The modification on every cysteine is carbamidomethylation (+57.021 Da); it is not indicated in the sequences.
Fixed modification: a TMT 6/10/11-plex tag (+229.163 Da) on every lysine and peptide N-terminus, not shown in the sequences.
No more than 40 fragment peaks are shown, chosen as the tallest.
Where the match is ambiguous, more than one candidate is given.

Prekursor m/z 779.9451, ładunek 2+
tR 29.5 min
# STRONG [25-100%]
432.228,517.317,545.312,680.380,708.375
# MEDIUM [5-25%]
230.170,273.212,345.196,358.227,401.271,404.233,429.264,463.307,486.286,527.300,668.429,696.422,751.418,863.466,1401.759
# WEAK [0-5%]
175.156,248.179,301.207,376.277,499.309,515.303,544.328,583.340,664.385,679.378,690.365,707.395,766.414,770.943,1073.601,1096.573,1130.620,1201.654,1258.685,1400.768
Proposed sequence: AGAGPLPSSESK, very high
Molecular formula: C62[13C]8H117N15[15N]2O22; Bond coverage: 10 of 11; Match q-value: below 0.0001; Protein: WD repeat-containing protein WRAP73 (WRAP73, Q9P2S5); Position in protein: 296-307
Peak assignments: 230.170 -> intact tag, 863.466 -> y6, 486.286 -> b4, 668.429 -> a6, 696.422 -> b6, 429.264 -> b3, 273.212 -> a1, 463.307 -> y2, 358.227 -> b2, 401.271 -> a3, 1130.620 -> y9, 301.207 -> b1, 1258.685 -> y11, 376.277 -> y1, 1073.601 -> y8, 679.378 -> y4, 770.943 -> precursor-H2O^2, 583.340 -> b5, 1096.573 -> b10, 1201.654 -> y10, 766.414 -> y5

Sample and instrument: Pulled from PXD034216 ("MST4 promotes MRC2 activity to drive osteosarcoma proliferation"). Sample source (organism): Homo sapiens. Sample conditions: strain: SaOS-2; material: osteosarcoma cells; tmt mix: MST4 overexpression and empty vector control, three replicates each. The peptides result from digestion with trypsin. Precursors were fragmented using HCD; instrument: Orbitrap Fusion.